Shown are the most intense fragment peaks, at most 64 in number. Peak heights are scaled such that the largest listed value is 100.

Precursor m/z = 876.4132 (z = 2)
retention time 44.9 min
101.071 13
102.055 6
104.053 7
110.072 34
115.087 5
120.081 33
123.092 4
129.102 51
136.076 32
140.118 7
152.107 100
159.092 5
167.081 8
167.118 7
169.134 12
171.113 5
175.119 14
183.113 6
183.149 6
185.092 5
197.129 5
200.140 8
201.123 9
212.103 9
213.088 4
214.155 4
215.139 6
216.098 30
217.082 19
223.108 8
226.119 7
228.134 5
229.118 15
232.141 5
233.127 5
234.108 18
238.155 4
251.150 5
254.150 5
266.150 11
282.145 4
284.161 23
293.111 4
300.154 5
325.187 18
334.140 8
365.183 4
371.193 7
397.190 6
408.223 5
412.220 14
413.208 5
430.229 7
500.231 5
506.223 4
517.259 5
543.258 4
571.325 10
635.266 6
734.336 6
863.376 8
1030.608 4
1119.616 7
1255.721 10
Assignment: VETDFAAEVAAMSK[+68.0262]QS (90%)
From protein: Elongation factor Ts (tsf, P0A6P3) | Taxon: Escherichia coli | Measured neutral mass: 1750.812 Da | Residues whose order the peaks leave open: V1-E2, T3-A7, V9-M12, Q15-S16
Fragment assignments:
101.071 13 imm(Q)
102.055 6 imm(E)
104.053 7 imm(M)
110.072 34 ?
115.087 5 ?
120.081 33 imm(F)
123.092 4 ?
129.102 51 ?
136.076 32 ?
140.118 7 ?
152.107 100 ?
159.092 5 ?
167.081 8 ?
167.118 7 ?
169.134 12 ?
171.113 5 ?
175.119 14 ?
183.113 6 ?
183.149 6 ?
185.092 5 ?
197.129 5 ?
200.140 8 ?
201.123 9 a2
212.103 9 ?
213.088 4 ?
214.155 4 ?
215.139 6 ?
216.098 30 y2-H2O
217.082 19 y2-NH3
223.108 8 ?
226.119 7 ?
228.134 5 ?
229.118 15 b2
232.141 5 ?
233.127 5 ?
234.108 18 y2
238.155 4 ?
251.150 5 ?
254.150 5 ?
266.150 11 ?
282.145 4 int. AEV-H2O
284.161 23 ?
293.111 4 ?
300.154 5 int. AEV
325.187 18 ?
334.140 8 int. DFA
365.183 4 ?
371.193 7 int. AAEV
397.190 6 ?
408.223 5 ?
412.220 14 y3-H2O
413.208 5 y3-NH3
430.229 7 y3
500.231 5 y4-NH3
506.223 4 ?
517.259 5 y4
543.258 4 int. MSK[+68.0262]Q
571.325 10 ?
635.266 6 ?
734.336 6 b7
863.376 8 b8
1030.608 4 ?
1119.616 7 ?
1255.721 10 ?

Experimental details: Taxonomy: Escherichia coli. Experimental condition: material: whole-cell protein; genotype: wild type; extract: crotonyl-lysine peptide enrichment. Digestion enzyme: trypsin. Acquired on Q Exactive with HCD.